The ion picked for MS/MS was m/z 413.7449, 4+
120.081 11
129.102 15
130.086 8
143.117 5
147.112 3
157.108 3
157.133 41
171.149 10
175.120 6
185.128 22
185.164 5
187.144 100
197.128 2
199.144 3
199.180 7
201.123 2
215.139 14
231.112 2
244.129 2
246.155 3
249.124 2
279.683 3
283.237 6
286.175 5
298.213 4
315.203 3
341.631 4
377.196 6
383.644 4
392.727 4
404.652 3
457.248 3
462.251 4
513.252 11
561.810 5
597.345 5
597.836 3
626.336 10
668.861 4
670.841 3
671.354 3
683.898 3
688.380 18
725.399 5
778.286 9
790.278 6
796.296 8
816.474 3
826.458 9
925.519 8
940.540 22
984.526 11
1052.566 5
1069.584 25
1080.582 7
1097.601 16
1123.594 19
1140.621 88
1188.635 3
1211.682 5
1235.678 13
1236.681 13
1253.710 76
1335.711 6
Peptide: TIAIIAEGVPERRAR
Confidence: almost certain, 99%
Modifications: none
Formula: C71H126N24O21
Calculated mass: 1650.9529 Da
Mass error: -1.5 ppm
Explained intensity: 63%
Bond coverage: 10 of 14
Protein match: ATP citrate synthase (acl1, A0A8S8ZNB4)
Location: 153-167
Order not fixed by the main ion series: T1-I2, G8-V9, P10-E11
Ion assignments: 157.108 is y(1)-H2O | 157.133 is internal IA-CO | 175.120 is y(1) | 185.128 is internal IA | 187.144 is a(2) | 197.128 is b(2)-H2O | 215.139 is b(2) | 246.155 is y(2) | 279.683 is y(4)^2 | 286.175 is b(3) | 298.213 is internal IAI | 392.727 is y(6)^2 | 561.810 is y(10)-H2O^2 | 683.898 is y(12)^2 | 940.540 is y(8) | 1052.566 is y(9)-NH3 | 1069.584 is y(9) | 1123.594 is y(10)-NH3 | 1140.621 is y(10) | 1236.681 is y(11)-NH3 | 1253.710 is y(11)
Further peaks fit a co-eluting peptide: TTIFEDKKPTLMAR [z=4] - 377.196 is y(3) | 688.380 is y(6) | 816.474 is y(7) | 1188.635 is y(10) | 1335.711 is y(11)

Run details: The origin of the sample is Sordaria macrospora. Conditions of this sample: strain: R19027 (wild type); genotype: wild type; genome: PRJNA391581; material: mycelium; time: 7 days; medium: BMM liquid medium; method: trypsin digestion, pH 8. Protease used: trypsin.